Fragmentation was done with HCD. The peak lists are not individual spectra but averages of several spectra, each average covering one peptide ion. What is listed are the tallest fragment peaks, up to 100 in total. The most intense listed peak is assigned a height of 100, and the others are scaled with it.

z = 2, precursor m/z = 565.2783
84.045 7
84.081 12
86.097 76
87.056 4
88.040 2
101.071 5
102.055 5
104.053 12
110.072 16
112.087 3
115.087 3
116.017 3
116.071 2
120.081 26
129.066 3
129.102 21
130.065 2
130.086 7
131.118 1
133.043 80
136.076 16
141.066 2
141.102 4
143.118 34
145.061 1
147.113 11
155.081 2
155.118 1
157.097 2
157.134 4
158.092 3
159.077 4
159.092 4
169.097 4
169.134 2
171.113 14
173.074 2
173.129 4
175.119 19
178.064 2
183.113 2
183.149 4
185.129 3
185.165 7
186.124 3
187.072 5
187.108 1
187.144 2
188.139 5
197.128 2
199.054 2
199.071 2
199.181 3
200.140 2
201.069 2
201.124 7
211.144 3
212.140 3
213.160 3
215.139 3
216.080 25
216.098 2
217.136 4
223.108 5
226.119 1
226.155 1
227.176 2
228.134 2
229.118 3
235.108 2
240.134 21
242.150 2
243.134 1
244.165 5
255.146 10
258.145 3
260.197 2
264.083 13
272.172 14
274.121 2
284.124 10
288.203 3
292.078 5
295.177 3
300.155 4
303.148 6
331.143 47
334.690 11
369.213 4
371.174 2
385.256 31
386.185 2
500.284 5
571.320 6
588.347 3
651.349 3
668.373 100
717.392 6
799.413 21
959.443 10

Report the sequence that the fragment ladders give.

Precursor record: m/z 565.2783 | charge 2+ | neutral mass 1128.542 Da.

Beginning at water plus a proton (19.018), read the y ions from the C-terminus:
y1 175.119: +156.101 = R
y2 272.172: +97.053 = P
y3 385.256: +113.084 = L/I
y4 500.284: +115.028 = D
y5 571.320: +71.036 = A
y6 668.373: +97.053 = P
y7 799.413: +131.040 = M
y 959.443: +160.030 = a gap that may be C + G (this step gives no order)
MH+ minus the last y ion: 170.11 = a gap that may be A + V, or G + L/I (this step gives no order)

b series, reading in from the N-terminus, initial value a proton (1.007):
b2 171.113: +170.106 = a gap that may be A + V, or G + L/I (this step gives no order)
b 331.143: +160.030 = a gap that may be C + G (this step gives no order)

From these steps alone: {170.106}{160.030}MPADLPR. Read L as L or I.

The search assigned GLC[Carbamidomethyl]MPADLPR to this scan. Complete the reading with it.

GL accounts for the 170.106 gap (calc. 170.106).
C[Carbamidomethyl] accounts for the 160.030 gap (calc. 160.031).
The whole peptide comes to 1128.542 Da, against 1128.542 measured.

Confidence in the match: high, 99%
What each peak is: y6 at 668.373, imm(C(cam)) at 133.043, imm(L/I) at 86.097, b3 at 331.143, a2 at 143.118, y3 at 385.256, y7 at 799.413, y1 at 175.119, y2 at 272.172, b2 at 171.113, C[Carbamidomethyl]M-28 internal at 264.083, imm(M) at 104.053, y6(2+) at 334.690, PAD internal at 284.124, y2-17 at 255.146, y8 at 959.443, DL-28 internal at 201.124, y5 at 571.320, a3 at 303.148, C[Carbamidomethyl]M internal at 292.078, AD internal at 187.072, y4 at 500.284, PA internal at 169.097, ADL internal at 300.155, AD-28 internal at 159.077, LP-28 internal at 183.149, PA-28 internal at 141.102, y1-17 at 158.092, LP internal at 211.144, imm(R-17) at 112.087, DL internal at 229.118, y6-17 at 651.349, imm(D) at 88.040, LC[Carbamidomethyl] internal at 274.121